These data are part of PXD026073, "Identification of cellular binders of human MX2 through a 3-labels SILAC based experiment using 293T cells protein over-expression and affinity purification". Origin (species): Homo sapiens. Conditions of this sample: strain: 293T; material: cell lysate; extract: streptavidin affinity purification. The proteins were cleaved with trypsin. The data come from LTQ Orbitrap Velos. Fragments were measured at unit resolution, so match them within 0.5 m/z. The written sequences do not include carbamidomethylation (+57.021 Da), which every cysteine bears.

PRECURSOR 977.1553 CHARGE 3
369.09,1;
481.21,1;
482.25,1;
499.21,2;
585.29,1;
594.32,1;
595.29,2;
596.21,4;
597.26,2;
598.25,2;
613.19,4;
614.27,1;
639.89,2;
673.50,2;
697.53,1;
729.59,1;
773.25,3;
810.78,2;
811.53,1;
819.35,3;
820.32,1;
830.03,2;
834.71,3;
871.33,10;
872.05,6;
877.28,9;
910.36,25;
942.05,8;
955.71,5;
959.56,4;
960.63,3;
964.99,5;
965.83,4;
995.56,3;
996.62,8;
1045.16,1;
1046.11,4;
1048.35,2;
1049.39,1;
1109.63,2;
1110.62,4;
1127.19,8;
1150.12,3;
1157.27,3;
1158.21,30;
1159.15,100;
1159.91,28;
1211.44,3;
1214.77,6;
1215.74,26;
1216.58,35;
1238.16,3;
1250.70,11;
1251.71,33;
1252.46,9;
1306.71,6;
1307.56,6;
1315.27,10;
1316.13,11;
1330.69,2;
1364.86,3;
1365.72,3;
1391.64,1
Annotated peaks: 596.21 [b6-NH3+] | 597.26 [b6-NH3+ M+1] | 598.25 [y5+] | 613.19 [b6+] | 614.27 [b6+ M+1] | 773.25 [y20+++] | 959.56 [y8-NH3+] | 996.62 [y17++] | 1046.11 [y18++] | 1150.12 [y20-H2O++] | 1159.15 [y20++] | 1216.58 [y21++] | 1251.71 [y22++] | 1306.71 [y23-H2O++] | 1316.13 [y23++]
Proposed peptides:
1) SLVQANPEVAM(ox)DSIIHMTQHISPTQR(+10) (95%)
Modifications: oxidation on M11 and a heavy SILAC label on R26 | Chemical formula: C117[13C]6H203N33[15N]4O41S2 | Theoretical neutral mass: 2928.4461 Da | Error: -0.7 ppm | Protein: Acetyl-CoA carboxylase 1 (ACACA, Q13085) | Position in protein: 2306-2331 | Organism: Homo sapiens | Measured neutral mass: 2928.444 Da | Residues whose order the peaks leave open: S1-V3, P7-E8, A10-I21, S22-R26